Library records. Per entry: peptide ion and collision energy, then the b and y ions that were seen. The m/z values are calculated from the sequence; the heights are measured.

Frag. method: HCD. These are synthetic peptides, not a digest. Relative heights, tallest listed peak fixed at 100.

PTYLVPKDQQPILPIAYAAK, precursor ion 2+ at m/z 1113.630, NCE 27
* 289.187, 5 [y3]
* 362.171, 25 [b3]
* 452.250, 10 [y4]
* 475.255, 80 [b4]
* 523.287, 10 [y5]
* 574.324, 85 [b5]
* 733.424, 45 [y7]
* 826.972, 70 [y15 2+]
* 846.508, 10 [y8]
* 876.506, 10 [y16 2+]
* 914.498, 10 [b8]
* 1014.580, 5 [y18 2+]
* 1056.645, 30 [y10]
* 1170.615, 20 [b10]
* 1312.762, 10 [y12]
* 1427.789, 10 [y13]
* 1493.836, 20 [b13]
* 1652.937, 100 [y15]

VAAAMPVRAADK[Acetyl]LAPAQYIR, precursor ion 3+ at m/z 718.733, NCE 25
* 171.113, 16 [b2]
* 242.150, 20 [b3]
* 313.187, 13 [b4]
* 374.211, 15 [y6 2+]
* 409.730, 4 [y7 2+]
* 444.228, 11 [b5]
* 527.279, 2 [b11 2+]
* 612.332, 27 [b12 2+]
* 668.874, 4 [b13 2+]
* 704.392, 9 [b14 2+]
* 747.415, 76 [y6]
* 818.452, 18 [y7]
* 855.986, 100 [y15 2+]
* 921.506, 28 [y16 2+]
* 931.536, 3 [y8]
* 938.524, 4 [b10]
* 957.025, 22 [y17 2+]
* 992.543, 38 [y18 2+]
* 1028.062, 8 [y19 2+]
* 1101.641, 4 [y9]
* 1223.656, 7 [b12]
* 1407.778, 3 [b14]

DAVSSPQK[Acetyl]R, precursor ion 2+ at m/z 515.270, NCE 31
* 175.119, 4 [y1]
* 187.071, 39 [b2]
* 285.672, 13 [y4 2+]
* 286.140, 16 [b3]
* 329.188, 6 [y5 2+]
* 345.224, 2 [y2]
* 372.704, 2 [y6 2+]
* 373.172, 4 [b4]
* 422.238, 1 [y7 2+]
* 473.283, 2 [y3]
* 570.336, 48 [y4]
* 657.368, 32 [y5]
* 744.400, 100 [y6]
* 843.468, 9 [y7]

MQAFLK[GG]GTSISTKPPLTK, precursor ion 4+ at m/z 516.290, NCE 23
* 147.113, 3 [y1]
* 248.160, 1 [y2]
* 260.106, 17 [b2]
* 278.179, 3 [y5 2+]
* 331.143, 8 [b3]
* 417.221, 10 [b6 2+]
* 436.266, 4 [y8 2+]
* 478.212, 10 [b4]
* 491.287, 31 [y13 3+]
* 492.808, 3 [y9 2+]
* 496.255, 1 [b8 2+]
* 503.269, 3 [b13 3+]
* 528.982, 16 [y14 3+]
* 536.324, 8 [y10 2+]
* 555.350, 10 [y5]
* 578.005, 8 [y15 3+]
* 586.848, 13 [y11 2+]
* 591.296, 16 [b5]
* 601.684, 49 [y16 3+]
* 615.359, 100 [y12 2+]
* 644.370, 14 [y17 3+]
* 736.428, 10 [y13 2+]
* 784.493, 2 [y7]
* 792.970, 4 [y14 2+]
* 871.525, 3 [y8]

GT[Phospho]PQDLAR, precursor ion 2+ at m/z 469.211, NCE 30
* 175.119, 10 [y1]
* 239.043, 3 [b2]
* 246.156, 4 [y2]
* 350.193, 100 [y6 2+]
* 359.240, 15 [y3]
* 474.267, 27 [y4]
* 602.326, 39 [y5]
* 699.378, 42 [y6]

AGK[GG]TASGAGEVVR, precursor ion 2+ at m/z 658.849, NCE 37
* 129.066, 1 [b2]
* 175.119, 15 [y1]
* 274.187, 4 [y2]
* 344.193, 4 [y7 2+]
* 371.204, 44 [b3]
* 373.256, 9 [y3]
* 472.251, 9 [b4]
* 543.289, 4 [b5]
* 559.320, 11 [y5]
* 594.820, 2 [y11 2+]
* 630.357, 9 [y6]
* 687.378, 36 [y7]
* 758.379, 1 [b8]
* 774.410, 69 [y8]
* 845.448, 82 [y9]
* 946.495, 100 [y10]

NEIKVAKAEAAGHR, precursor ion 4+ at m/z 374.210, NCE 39
* 156.593, 24 [y2 2+]
* 175.119, 96 [y1]
* 185.103, 13 [y3 2+]
* 220.622, 16 [y4 2+]
* 244.093, 13 [b2]
* 256.140, 8 [y5 2+]
* 280.488, 2 [y8 3+]
* 304.167, 5 [y9 3+]
* 312.178, 23 [y2]
* 320.662, 2 [y6 2+]
* 356.180, 6 [y7 2+]
* 357.177, 9 [b3]
* 369.199, 100 [y3]
* 379.888, 3 [y11 3+]
* 420.228, 21 [y8 2+]
* 440.236, 80 [y4]
* 455.746, 18 [y9 2+]
* 505.281, 10 [y10 2+]
* 511.274, 96 [y5]
* 569.328, 10 [y11 2+]
* 584.340, 2 [b5]
* 640.316, 48 [y6]
* 655.377, 2 [b6]
* 711.353, 76 [y7]
* 839.448, 11 [y8]
* 910.485, 17 [y9]
* 1009.554, 3 [y10]

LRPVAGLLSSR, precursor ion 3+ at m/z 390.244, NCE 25
* 175.119, 7 [y1]
* 231.637, 13 [y4 2+]
* 262.151, 9 [y2]
* 269.179, 5 [b5 2+]
* 270.192, 4 [b2]
* 288.179, 2 [y5 2+]
* 297.690, 9 [b6 2+]
* 349.183, 100 [y3]
* 354.232, 6 [b7 2+]
* 410.774, 1 [b8 2+]
* 462.267, 91 [y4]
* 466.314, 12 [b4]
* 528.320, 1 [y10 2+]
* 537.351, 11 [b5]
* 575.351, 5 [y5]
* 594.372, 88 [b6]
* 632.373, 13 [y6]
* 703.410, 2 [y7]
* 707.456, 51 [b7]